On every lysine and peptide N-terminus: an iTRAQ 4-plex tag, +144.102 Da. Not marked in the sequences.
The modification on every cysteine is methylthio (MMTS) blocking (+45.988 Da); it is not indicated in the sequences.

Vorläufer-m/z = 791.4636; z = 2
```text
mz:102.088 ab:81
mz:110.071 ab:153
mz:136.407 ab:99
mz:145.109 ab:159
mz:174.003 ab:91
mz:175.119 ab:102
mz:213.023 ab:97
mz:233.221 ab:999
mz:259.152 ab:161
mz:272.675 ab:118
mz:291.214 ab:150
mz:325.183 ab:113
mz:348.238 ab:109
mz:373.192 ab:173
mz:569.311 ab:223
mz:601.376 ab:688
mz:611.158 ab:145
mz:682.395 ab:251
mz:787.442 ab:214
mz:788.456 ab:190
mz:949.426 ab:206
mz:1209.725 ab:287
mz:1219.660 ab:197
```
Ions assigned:
291.214  y1+ +K
348.238  y2+ +G
601.376  y5+ +PGV
787.442  y7+ +GE
1209.725  y11+
259.152  b1+ +N
373.192  b2+ +N
569.311  b4+ +PV
682.395  b5+ +L
145.109  whole tag
Proposed sequence: NNPVLIGEPGVGK, 0.50; NNPVIIGEPGVGK, 0.50

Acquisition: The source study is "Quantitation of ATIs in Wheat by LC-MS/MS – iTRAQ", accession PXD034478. The study's record names Triticum aestivum and Triticum turgidum subsp. durum. Experimental condition: material: wholemeal flour (grain); extract: total extractable protein (50% 1-propanol, Tris-HCl, DTT), tryptic peptides; itraq mix: control cultivar (114, 116) and ATI-silenced line (115, 117). For digestion, trypsin was used. Source instrument: Q Exactive HF.